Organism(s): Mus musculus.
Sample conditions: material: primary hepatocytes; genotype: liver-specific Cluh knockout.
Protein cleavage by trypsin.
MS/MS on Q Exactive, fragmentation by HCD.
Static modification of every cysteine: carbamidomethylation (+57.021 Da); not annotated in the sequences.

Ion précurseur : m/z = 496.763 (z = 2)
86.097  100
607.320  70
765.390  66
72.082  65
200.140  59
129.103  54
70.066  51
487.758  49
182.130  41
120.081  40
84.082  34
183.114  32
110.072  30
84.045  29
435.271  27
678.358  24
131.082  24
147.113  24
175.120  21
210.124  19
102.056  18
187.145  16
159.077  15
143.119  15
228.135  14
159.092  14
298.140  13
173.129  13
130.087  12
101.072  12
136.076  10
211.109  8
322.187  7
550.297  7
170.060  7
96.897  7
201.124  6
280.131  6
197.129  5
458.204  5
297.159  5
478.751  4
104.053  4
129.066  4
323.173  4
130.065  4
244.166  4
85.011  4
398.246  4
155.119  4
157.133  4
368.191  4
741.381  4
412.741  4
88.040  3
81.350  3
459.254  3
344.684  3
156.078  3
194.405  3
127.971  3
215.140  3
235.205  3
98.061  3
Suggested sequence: QVSAGDLFR
Reliability: very high
Elemental formula: C43H69N13O14; Calculated mass: 991.5087 Da; Matched intensity: 59%; Cleavages seen: 7 of 8; Protein: Epiplakin (Eppk1, Q8R0W0); Location: 1535-1543; Observed mass: 991.511 Da; Stretches of unproven order: Q1-V2
Assignments:
175.120  y1
322.187  y2
435.271  y3
550.297  y4
607.320  y5
678.358  y6
765.390  y7
228.135  b2
210.124  b2-H2O
211.109  b2-NH3
297.159  b3-H2O
298.140  b3-NH3
368.191  b4-H2O
101.072  a1
200.140  a2
487.758  p-H2O 2+
129.066  internal AG
131.082  internal SA-CO
159.077  internal SA
72.082  V immonium
84.045  Q-NH3 immonium
86.097  L/I immonium
88.040  D immonium
120.081  F immonium